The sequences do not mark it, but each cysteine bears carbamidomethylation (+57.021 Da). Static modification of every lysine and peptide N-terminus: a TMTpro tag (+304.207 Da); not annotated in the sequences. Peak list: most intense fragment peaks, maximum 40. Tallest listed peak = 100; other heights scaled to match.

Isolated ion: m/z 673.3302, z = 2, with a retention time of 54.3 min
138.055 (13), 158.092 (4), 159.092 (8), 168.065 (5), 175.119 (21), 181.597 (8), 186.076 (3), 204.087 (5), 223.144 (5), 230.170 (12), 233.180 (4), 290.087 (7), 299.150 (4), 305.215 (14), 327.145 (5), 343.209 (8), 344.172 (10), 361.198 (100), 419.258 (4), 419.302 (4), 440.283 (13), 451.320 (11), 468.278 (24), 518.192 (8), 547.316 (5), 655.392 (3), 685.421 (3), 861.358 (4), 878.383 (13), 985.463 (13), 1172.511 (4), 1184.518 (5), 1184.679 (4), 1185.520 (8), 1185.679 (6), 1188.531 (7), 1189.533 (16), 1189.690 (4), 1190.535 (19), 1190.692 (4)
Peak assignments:
  158.092 y1-NH3
  159.092 imm(W)
  175.119 y1
  305.215 cleaved tag
  344.172 y2-NH3
  361.198 y2
  440.283 a1
  468.278 b1
  518.192 int PSSMD
  547.316 b2-H2O
  861.358 y7-NH3
  878.383 y7
  985.463 b6
Peptide: YPSSMDWR
Posterior probability: 0.45
Observed mass: 1344.646 Da

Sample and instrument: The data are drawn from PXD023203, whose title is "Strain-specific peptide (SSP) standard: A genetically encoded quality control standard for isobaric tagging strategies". The sample was obtained from Mus musculus. Sample details: material: liver; mixed channels: liver from 8 mouse strains (129S1/SvImJ, A/J, C57BL/6J, CAST/EiJ, NOD/ShiLtJ, NZO/HlLtJ, PWK/PhJ, WSB/EiJ). Peptides were generated by digestion with trypsin. Acquired on Orbitrap Eclipse with HCD.